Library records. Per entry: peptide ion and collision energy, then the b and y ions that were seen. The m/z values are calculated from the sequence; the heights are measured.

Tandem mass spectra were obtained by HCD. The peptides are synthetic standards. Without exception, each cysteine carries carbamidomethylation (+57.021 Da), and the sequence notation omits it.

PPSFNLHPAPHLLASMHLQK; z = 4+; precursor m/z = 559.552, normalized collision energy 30
mz: 147.113, int: 12.0 "y_1";
mz: 275.171, int: 11.0 "y_2";
mz: 388.255, int: 13.0 "y_3";
mz: 397.203, int: 23.0 "b_7 2+";
mz: 399.205, int: 37.0 "b_11 3+";
mz: 407.716, int: 3.0 "y_7 2+";
mz: 425.573, int: 8.0 "y_11 3+";
mz: 436.900, int: 26.0 "b_12 3+";
mz: 464.258, int: 3.0 "y_8 2+";
mz: 474.594, int: 13.0 "b_13 3+";
mz: 481.248, int: 29.0 "b_9 2+";
mz: 481.603, int: 3.0 "y_13 3+";
mz: 498.273, int: 9.0 "b_14 3+";
mz: 520.800, int: 4.0 "y_9 2+";
mz: 525.314, int: 10.0 "y_4";
mz: 529.775, int: 6.0 "b_10 2+";
mz: 543.256, int: 4.0 "b_5";
mz: 589.329, int: 3.0 "y_10 2+";
mz: 598.304, int: 100.0 "b_11 2+";
mz: 637.856, int: 35.0 "y_11 2+";
mz: 654.345, int: 4.0 "b_18 3+";
mz: 654.846, int: 13.0 "b_12 2+";
mz: 656.340, int: 38.0 "b_6";
mz: 681.031, int: 6.0 "y_18 3+";
mz: 713.382, int: 43.0 "y_19 3+";
mz: 721.900, int: 51.0 "y_13 2+";
mz: 743.387, int: 24.0 "y_6";
mz: 790.430, int: 12.0 "y_14 2+";
mz: 793.399, int: 22.0 "b_7";
mz: 814.424, int: 54.0 "y_7";
mz: 855.943, int: 3.0 "b_16 2+";
mz: 927.508, int: 39.0 "y_8";
mz: 961.489, int: 20.0 "b_9";
mz: 1040.592, int: 12.0 "y_9"

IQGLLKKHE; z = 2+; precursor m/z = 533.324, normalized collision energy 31
mz: 148.060, int: 32.0 "y_1";
mz: 242.150, int: 41.0 "b_2";
mz: 285.119, int: 35.0 "y_2";
mz: 299.171, int: 22.0 "b_3";
mz: 412.255, int: 13.0 "b_4";
mz: 412.753, int: 23.0 "y_7 2+";
mz: 413.214, int: 13.0 "y_3";
mz: 459.798, int: 17.0 "b_8 2+";
mz: 476.782, int: 65.0 "y_8 2+";
mz: 525.340, int: 4.0 "b_5";
mz: 541.309, int: 15.0 "y_4";
mz: 654.393, int: 23.0 "y_5";
mz: 767.477, int: 7.0 "y_6";
mz: 781.529, int: 17.0 "b_7";
mz: 824.499, int: 100.0 "y_7";
mz: 952.557, int: 5.0 "y_8"

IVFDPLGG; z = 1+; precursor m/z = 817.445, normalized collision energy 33
mz: 213.160, int: 35.0 "b_2";
mz: 246.145, int: 10.0 "y_3";
mz: 343.198, int: 100.0 "y_4";
mz: 360.228, int: 3.0 "b_3";
mz: 458.225, int: 13.0 "y_5";
mz: 475.255, int: 15.0 "b_4";
mz: 572.308, int: 10.0 "b_5";
mz: 605.293, int: 3.0 "y_6";
mz: 685.392, int: 4.0 "b_6";
mz: 742.413, int: 3.0 "b_7"

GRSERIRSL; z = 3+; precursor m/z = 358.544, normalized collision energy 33
mz: 132.102, int: 20.0 "y_1";
mz: 214.130, int: 30.0 "b_2";
mz: 219.134, int: 20.0 "y_2";
mz: 293.656, int: 70.0 "b_5 2+";
mz: 301.162, int: 80.0 "b_3";
mz: 322.714, int: 20.0 "y_5 2+";
mz: 375.235, int: 80.0 "y_3";
mz: 428.249, int: 20.0 "b_7 2+";
mz: 430.204, int: 50.0 "b_4";
mz: 430.751, int: 100.0 "y_7 2+";
mz: 488.319, int: 60.0 "y_4"

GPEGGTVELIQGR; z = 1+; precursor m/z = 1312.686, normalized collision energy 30
mz: 175.119, int: 15.0 "y_1";
mz: 232.140, int: 8.0 "y_2";
mz: 360.199, int: 9.0 "y_3";
mz: 398.167, int: 5.0 "b_5";
mz: 473.283, int: 9.0 "y_4";
mz: 586.367, int: 70.0 "y_5";
mz: 598.283, int: 8.0 "b_7";
mz: 715.410, int: 7.0 "y_6";
mz: 727.326, int: 7.0 "b_8";
mz: 814.478, int: 6.0 "y_7";
mz: 840.410, int: 21.0 "b_9";
mz: 915.526, int: 5.0 "y_8";
mz: 953.494, int: 20.0 "b_10";
mz: 1029.569, int: 100.0 "y_10";
mz: 1081.552, int: 9.0 "b_11";
mz: 1158.611, int: 21.0 "y_11";
mz: 1255.664, int: 9.0 "y_12"